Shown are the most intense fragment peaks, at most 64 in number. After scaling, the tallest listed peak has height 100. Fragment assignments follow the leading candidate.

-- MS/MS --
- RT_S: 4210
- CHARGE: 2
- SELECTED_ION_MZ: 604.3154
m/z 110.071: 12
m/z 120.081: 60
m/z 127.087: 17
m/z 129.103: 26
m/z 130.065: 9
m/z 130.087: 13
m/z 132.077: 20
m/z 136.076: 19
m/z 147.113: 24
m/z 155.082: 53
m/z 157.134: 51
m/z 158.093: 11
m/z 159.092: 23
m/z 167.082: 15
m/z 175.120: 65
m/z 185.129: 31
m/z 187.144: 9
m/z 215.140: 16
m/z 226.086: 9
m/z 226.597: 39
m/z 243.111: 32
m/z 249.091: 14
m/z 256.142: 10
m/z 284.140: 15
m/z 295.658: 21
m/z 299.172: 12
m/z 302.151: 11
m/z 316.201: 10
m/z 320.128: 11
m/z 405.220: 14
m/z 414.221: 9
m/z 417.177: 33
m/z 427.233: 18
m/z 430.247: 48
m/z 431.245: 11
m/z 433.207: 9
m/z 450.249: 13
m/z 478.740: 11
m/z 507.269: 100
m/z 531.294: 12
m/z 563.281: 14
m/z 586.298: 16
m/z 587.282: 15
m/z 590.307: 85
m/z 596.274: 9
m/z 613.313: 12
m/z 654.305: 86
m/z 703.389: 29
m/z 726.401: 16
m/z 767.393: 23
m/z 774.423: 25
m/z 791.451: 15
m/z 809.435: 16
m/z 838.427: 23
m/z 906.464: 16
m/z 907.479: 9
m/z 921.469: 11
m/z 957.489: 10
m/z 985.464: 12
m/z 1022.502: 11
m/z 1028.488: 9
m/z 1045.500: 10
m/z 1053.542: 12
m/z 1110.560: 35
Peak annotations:
| m/z | ion |
|---|---|
| 147.113 | y1 +K |
| 430.247 | y3 +PW |
| 531.294 | y4 +T |
| 791.451 | y6 +IF |
| 906.464 | y7 +D |
| 1053.542 | y8 +F |
| 1110.560 | y9 +G |
| 155.082 | b2 +PG |
| 302.151 | b3 +F |
| 417.177 | b4 +D |
| 129.103 | y1-H2O |
| 130.087 | y1-NH3 |
| 774.423 | y6-NH3 |
| 284.140 | b3-H2O |
| 127.087 | a2 |
| 320.128 | int. GFD |
| 433.207 | int. GFDI |
| 120.081 | immonium F |
| 159.092 | immonium W |
Likeliest peptide: PGFDIFTPWK
Probability: 0.99
Modified residues: none
Theoretical neutral mass: 1206.6073 Da
Explained intensity: 32%
Bond coverage: 7 of 9
From protein: Uncharacterized protein At2g34460, chloroplastic (At2g34460, Q8H124)
Measured neutral mass: 1206.616 Da

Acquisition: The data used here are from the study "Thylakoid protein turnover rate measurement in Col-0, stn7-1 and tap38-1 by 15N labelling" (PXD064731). Source species: Arabidopsis thaliana. Sample conditions: strain: Col-0; genotype: wild type; treatment: 15N metabolic labelling. Cleavage enzyme: trypsin. Setup: Orbitrap Exploris 240, HCD.